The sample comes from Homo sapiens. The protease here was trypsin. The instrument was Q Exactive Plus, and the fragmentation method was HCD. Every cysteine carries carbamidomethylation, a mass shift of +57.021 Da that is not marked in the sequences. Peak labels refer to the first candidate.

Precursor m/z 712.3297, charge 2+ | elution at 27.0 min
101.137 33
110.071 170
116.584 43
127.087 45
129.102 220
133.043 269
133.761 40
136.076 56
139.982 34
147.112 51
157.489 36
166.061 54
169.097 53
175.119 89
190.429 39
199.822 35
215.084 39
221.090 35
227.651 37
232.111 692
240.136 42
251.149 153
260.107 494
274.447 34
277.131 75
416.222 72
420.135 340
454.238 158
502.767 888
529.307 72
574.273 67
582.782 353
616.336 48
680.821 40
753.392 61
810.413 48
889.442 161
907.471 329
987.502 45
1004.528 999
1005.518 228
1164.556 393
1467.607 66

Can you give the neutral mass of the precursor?
1422.645 Da, calculated as (m/z − 1.00728) × 2.

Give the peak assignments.
175.119 -> y1 +R | 416.222 -> y4 +GPS | 529.307 -> y5 +L | 616.336 -> y6 +S | 753.392 -> y7 +H | 810.413 -> y8 +G | 907.471 -> y9 +P | 454.238 -> y9++ | 1004.528 -> y10 +P | 502.767 -> y10++ | 1164.556 -> y11 +C | 582.782 -> y11++ | 260.107 -> b2 +CV | 420.135 -> b3 +C | 987.502 -> y10-NH3 | 574.273 -> y11-NH3++ | 133.043 -> a1 | 232.111 -> a2 | 110.071 -> Imm-H

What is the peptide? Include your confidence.
CVCPPGHSLGPSR
How sure: 99%

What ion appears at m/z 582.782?
For m/z 582.782, the assignment is y11++: the last 11 residues (CPPGHSLGPSR), charge 2+.

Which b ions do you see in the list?
b2 and b3.